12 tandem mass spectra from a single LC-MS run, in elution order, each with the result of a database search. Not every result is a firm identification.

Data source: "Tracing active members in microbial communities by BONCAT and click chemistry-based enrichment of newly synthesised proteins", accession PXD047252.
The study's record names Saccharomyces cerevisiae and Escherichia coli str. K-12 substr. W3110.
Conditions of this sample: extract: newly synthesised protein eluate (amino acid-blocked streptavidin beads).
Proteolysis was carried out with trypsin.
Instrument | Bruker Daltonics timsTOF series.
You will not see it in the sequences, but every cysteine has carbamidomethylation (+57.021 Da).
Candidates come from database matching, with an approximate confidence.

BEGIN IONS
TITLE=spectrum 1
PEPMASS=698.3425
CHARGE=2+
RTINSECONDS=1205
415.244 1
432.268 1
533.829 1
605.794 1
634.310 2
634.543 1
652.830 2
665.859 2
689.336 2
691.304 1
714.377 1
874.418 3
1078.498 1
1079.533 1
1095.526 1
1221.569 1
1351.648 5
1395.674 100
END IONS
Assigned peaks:
432.27,y3
1095.53,y9
634.31,y11++
691.30,b8
1221.57,b12
415.24,y3-NH3
874.42,y7-NH3
689.34,precursor-H2O++
1395.67,precursor
Putative peptide: GATAGFGECITRR (good, 90%)

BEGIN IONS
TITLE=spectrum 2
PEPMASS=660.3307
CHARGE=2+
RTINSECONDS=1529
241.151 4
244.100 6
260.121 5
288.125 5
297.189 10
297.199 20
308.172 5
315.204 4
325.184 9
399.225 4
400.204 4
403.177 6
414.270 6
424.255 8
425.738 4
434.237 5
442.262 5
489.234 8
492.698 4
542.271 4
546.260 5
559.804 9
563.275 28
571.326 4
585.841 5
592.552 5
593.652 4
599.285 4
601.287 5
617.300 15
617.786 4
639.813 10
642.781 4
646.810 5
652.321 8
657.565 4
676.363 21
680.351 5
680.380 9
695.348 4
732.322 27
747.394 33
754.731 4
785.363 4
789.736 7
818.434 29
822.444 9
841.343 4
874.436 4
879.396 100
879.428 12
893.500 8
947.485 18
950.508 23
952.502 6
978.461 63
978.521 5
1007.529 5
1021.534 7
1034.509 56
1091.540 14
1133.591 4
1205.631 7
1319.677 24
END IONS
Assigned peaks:
680.38,y6
822.44,y8
893.50,y9
950.51,y10
1021.53,y11
559.80,y12++
1319.68,precursor
Putative peptide: GSGPAGAAAAIYSAR (fair, 70%); or something unlisted (speculative, 30%)

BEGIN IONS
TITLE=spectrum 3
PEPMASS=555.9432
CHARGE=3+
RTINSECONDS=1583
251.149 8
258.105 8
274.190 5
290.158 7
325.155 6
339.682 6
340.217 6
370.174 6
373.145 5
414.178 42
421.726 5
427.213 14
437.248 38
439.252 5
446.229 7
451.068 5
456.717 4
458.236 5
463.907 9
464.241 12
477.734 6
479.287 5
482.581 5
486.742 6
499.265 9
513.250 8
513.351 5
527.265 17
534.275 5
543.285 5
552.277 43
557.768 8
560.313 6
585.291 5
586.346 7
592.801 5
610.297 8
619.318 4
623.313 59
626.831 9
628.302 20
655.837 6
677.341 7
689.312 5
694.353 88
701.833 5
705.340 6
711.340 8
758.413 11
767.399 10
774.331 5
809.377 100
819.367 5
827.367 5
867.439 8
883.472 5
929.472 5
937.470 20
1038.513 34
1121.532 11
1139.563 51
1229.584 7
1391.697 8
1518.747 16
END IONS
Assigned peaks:
274.19,y2
437.25,y3
552.28,y4
623.31,y5
694.35,y6
809.38,y7
937.47,y8
1038.51,y9
1139.56,y10
626.83,y11++
463.91,y12+++
1518.75,y13
414.18,b3
527.27,b4
628.30,b5
486.74,b8++
1229.58,b11
534.28,y4-H2O
610.30,b5-H2O
711.34,b6-H2O
477.73,b8-H2O++
513.25,b9-H2O++
499.27,a4
251.15,int. HI
464.24,y12+++ iso1
Putative peptide: FEHITTKDAADYVR (firm, 99%)

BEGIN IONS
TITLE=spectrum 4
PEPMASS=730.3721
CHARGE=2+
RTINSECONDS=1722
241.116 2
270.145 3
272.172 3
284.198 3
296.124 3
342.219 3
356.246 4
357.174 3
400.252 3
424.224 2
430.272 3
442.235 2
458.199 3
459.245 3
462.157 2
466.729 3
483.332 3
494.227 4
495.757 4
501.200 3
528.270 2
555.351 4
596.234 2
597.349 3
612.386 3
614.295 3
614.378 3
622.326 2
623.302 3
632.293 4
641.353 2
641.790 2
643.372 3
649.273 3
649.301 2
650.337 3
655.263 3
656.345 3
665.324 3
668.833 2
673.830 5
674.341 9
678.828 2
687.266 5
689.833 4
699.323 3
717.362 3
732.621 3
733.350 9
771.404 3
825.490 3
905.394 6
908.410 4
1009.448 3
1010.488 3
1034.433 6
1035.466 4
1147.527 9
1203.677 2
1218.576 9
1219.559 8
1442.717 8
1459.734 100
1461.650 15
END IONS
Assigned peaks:
733.35,y6
905.39,y8
1034.43,y9
1147.53,y10
1218.58,y11
673.83,y12++
555.35,b5
665.32,y12-NH3++
1459.73,precursor
Putative peptide: LKALEGDAEWEAK (good, 90%)

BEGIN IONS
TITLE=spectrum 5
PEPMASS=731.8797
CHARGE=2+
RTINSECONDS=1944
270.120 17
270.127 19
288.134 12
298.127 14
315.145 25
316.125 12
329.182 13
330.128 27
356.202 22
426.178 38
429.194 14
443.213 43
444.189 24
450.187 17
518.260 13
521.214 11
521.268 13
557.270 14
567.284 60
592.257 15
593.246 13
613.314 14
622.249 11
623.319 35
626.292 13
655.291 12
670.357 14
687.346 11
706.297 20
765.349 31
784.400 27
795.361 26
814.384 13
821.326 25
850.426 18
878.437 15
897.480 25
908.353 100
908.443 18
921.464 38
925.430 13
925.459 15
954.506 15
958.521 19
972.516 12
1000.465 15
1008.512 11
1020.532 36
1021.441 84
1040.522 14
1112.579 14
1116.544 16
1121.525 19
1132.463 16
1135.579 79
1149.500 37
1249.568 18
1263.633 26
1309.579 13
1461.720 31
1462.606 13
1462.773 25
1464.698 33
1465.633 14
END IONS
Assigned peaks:
850.43,y7
921.46,y8
1020.53,y9
330.13,b3
443.21,b4
613.31,b6
814.38,b8
623.32,y11-NH3++
687.35,y12-H2O++
Putative peptide: AEEIVASNPEKYL (fair, 70%); or something unlisted (speculative, 30%)

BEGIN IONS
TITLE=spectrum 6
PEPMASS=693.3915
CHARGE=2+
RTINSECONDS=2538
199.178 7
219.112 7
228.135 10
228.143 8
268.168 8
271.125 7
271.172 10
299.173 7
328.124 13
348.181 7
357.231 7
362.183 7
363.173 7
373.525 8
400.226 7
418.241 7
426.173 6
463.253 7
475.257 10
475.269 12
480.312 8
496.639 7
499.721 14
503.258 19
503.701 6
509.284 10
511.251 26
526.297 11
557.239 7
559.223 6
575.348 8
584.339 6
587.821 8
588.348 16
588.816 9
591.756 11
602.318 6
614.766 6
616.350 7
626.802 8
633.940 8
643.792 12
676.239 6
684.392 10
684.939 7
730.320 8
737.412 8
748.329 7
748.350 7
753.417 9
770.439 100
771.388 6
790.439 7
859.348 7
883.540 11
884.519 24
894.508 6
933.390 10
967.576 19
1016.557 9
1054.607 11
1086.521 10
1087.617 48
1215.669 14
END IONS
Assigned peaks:
770.44,y7
883.54,y8
1087.62,y10
1215.67,y12
228.14,b3
299.17,b4
503.26,b6
616.35,b7
584.34,y5-H2O
753.42,y7-NH3
475.27,a6
588.35,a7
684.39,precursor-H2O++
511.25,int. PANLD
Putative peptide: GIGAGFIPANLDLK (fair, 80%); or something unlisted (speculative, 20%)

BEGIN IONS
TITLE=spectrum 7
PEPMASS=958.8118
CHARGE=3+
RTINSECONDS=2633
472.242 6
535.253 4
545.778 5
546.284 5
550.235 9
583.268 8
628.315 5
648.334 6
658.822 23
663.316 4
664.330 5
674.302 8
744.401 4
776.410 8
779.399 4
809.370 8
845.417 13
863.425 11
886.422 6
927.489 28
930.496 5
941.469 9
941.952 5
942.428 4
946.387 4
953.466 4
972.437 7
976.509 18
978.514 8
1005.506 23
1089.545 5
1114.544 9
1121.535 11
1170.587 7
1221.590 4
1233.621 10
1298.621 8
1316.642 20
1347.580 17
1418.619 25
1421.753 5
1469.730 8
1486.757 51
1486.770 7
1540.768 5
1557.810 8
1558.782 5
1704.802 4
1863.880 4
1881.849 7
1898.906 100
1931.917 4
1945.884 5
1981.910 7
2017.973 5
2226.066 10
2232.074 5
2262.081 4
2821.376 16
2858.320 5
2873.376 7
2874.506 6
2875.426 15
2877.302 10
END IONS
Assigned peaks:
546.28,y4
927.49,y8
545.78,y9++
1316.64,y11
658.82,y11++
1898.91,y16
1170.59,y20++
535.25,b5
648.33,b6
863.43,b8
976.51,b9
1558.78,b14
1298.62,y11-H2O
845.42,b8-H2O
1540.77,b14-H2O
583.27,int. PVEEQ
Putative peptide: GISNYINTIPVEEQPEYPGNLELER (good, 90%)

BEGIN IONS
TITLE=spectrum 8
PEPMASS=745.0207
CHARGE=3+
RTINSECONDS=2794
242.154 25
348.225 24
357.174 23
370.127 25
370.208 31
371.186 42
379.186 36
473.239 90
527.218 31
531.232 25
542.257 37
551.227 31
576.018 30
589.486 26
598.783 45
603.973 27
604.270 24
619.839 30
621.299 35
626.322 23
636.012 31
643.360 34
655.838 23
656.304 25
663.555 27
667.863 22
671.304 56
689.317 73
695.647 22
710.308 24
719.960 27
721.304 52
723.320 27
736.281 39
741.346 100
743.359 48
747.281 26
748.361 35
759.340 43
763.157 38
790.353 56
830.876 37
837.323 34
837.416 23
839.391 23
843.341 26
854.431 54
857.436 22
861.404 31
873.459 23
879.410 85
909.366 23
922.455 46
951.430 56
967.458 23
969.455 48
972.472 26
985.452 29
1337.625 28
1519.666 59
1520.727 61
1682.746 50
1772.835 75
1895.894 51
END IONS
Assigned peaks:
879.41,y8
242.15,b2
370.21,b3
626.32,b5
741.35,b6
854.43,b7
969.46,b8
861.40,y8-H2O
837.42,b7-NH3
951.43,b8-H2O
1337.63,b12-NH3
1895.89,b17-H2O
357.17,int. QDI
473.24,int. LPDF
Putative peptide: IQQQQDIDNGTLPDFISETA (good, 90%)

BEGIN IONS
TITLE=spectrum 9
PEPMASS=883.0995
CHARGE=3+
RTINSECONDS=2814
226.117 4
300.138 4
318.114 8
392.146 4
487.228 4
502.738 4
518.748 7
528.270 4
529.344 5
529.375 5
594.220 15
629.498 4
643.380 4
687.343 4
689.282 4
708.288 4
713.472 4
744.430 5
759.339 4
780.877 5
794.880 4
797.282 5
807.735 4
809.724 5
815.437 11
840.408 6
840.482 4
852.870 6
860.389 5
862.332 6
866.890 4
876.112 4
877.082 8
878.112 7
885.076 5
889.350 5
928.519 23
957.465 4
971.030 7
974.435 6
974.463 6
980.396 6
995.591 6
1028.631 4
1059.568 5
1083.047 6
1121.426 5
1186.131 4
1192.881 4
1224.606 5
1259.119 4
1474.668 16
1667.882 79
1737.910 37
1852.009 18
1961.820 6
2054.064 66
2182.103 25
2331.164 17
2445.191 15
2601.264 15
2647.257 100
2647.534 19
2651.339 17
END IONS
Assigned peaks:
643.38,y5
815.44,y7
928.52,y8
1667.88,y14
1852.01,y16
2054.06,y18
2445.19,y21
318.11,b3
594.22,b5
980.40,b9
860.39,b15++
974.44,b17++
1083.05,y19-H2O++
877.08,precursor-H2O+++
392.15,int. DFE
Putative peptide: MADFEDSLAPDWNKVIDGQINLR (fair, 80%); or something unlisted (speculative, 20%)

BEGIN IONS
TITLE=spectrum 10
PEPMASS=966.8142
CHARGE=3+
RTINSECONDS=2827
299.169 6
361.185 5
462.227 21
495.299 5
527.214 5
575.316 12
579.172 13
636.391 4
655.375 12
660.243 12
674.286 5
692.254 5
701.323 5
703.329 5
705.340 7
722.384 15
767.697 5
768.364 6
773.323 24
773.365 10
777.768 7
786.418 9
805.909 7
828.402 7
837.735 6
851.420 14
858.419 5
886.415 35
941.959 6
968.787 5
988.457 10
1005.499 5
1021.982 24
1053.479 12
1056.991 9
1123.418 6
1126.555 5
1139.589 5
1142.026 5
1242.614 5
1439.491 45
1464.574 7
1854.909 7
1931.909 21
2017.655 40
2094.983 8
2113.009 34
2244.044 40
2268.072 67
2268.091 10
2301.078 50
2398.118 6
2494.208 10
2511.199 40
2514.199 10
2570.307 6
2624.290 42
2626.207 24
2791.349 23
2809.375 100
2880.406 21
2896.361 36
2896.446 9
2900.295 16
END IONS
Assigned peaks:
655.38,y7
786.42,y8
701.32,b7
2113.01,b20
2244.04,b21
2301.08,b22
2398.12,b23
2511.20,b24
2624.29,b25
2809.38,b27
1126.56,y22-NH3++
2094.98,b20-H2O
1142.03,b22-H2O++
2494.21,b24-NH3
2791.35,b27-H2O
299.17,int. QAV
Putative peptide: LGEAMQAVQFGNPAERNDIAMGPLINAA (tentative, 55%); or something unlisted (tentative, 45%)

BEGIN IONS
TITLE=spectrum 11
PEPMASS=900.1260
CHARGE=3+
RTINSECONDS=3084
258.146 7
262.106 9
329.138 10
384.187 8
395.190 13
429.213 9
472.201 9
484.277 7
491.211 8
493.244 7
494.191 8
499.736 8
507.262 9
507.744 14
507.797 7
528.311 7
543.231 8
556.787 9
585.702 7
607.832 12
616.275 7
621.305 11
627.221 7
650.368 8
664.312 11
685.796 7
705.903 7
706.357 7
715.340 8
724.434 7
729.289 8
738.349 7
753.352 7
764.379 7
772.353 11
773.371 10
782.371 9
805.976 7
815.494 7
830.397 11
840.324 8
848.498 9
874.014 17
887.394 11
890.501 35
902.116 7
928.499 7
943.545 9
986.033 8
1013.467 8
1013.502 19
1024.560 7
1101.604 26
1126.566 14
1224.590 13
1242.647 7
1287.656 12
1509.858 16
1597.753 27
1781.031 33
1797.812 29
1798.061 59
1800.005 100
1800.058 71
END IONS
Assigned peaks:
815.49,y7
943.55,y8
507.80,y9++
1101.60,y10
1287.66,y12
772.35,b7
1013.50,b9
1126.57,b10
621.31,b11++
706.36,b13++
1597.75,b15
1224.59,b11-NH3
Putative peptide: NDVKADEQILDIGDASAQELAEILK (good, 90%)

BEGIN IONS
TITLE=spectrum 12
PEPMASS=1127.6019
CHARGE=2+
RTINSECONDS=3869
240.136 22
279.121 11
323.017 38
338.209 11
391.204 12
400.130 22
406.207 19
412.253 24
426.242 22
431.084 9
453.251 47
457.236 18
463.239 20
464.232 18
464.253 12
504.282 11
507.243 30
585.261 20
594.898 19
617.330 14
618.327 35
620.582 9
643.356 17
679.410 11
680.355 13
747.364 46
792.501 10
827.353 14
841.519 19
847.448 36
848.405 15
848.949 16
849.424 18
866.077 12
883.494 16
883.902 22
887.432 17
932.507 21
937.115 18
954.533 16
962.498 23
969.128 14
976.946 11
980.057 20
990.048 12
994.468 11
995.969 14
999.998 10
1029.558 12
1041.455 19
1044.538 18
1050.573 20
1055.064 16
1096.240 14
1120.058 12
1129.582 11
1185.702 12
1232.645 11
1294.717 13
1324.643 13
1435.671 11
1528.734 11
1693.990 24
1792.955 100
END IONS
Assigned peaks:
391.20,y3
618.33,y6
747.36,y7
848.41,y8
1232.65,y12
453.25,b5
679.41,b7
792.50,b8
1792.96,b18
Putative peptide: GQVPALLLDDGTLLTEGVAIMQ (good, 90%)